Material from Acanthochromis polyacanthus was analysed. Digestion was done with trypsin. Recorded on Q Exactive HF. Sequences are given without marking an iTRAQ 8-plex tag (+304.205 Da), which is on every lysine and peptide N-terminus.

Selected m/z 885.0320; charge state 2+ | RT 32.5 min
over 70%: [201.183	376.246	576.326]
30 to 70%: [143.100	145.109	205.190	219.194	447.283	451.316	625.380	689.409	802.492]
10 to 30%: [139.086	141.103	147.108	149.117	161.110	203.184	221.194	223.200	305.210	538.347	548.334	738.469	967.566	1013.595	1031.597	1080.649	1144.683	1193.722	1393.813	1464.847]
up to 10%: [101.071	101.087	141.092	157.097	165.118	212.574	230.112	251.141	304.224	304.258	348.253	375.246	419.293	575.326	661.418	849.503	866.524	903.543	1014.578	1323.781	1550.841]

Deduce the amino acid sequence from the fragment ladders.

The precursor is at m/z 885.0320, its charge is 2+, and its neutral mass is 1768.049 Da.

y series from the C-terminal end, starting value H2O + H+ (19.018):
y1 451.316: +432.298 = K(+304.21)
y2 538.347: +87.031 = S
y3 625.380: +87.033 = S
y4 738.469: +113.089 = L/I
y5 866.524: +128.055 = Q
y6 967.566: +101.042 = T
y7 1080.649: +113.083 = L/I
y? 1393.813: +313.164 = a gap, not read here
End of the y ladder to MH+: 375.24 = A with the terminal +304.21

b series, N-terminal end first, starting from the mass of a proton (1.007):
b1 376.246: +375.239 = A with the terminal +304.21
b2 447.283: +71.037 = A
b3 576.326: +129.043 = E
b4 689.409: +113.083 = L/I
b5 802.492: +113.083 = L/I
b6 903.543: +101.051 = T
b7 1031.597: +128.054 = Q
b8 1144.683: +113.086 = L/I
Gap between the last b ion and the whole peptide (MH+, less water): 606.36 = a gap, not read here

It matches AAEILTQLSSK, which is 1768.056 Da by calculation. The steps do not tell L from I, so the letters chosen there are not shown by the ladders.

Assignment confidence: very strong
Peaks accounted for: 101.07 is immonium Q, 230.11 is TQ internal, 305.21 is tag ion, 348.25 is a1, 376.25 is b1, 419.29 is a2, 447.28 is b2, 451.32 is y1, 538.35 is y2, 548.33 is a3, 576.33 is b3, 625.38 is y3, 661.42 is a4, 689.41 is b4, 738.47 is y4, 802.49 is b5, 866.52 is y5, 903.54 is b6, 967.57 is y6, 1013.60 is b7-H2O, 1014.58 is b7-NH3, 1031.60 is b7, 1080.65 is y7, 1144.68 is b8, 1393.81 is y10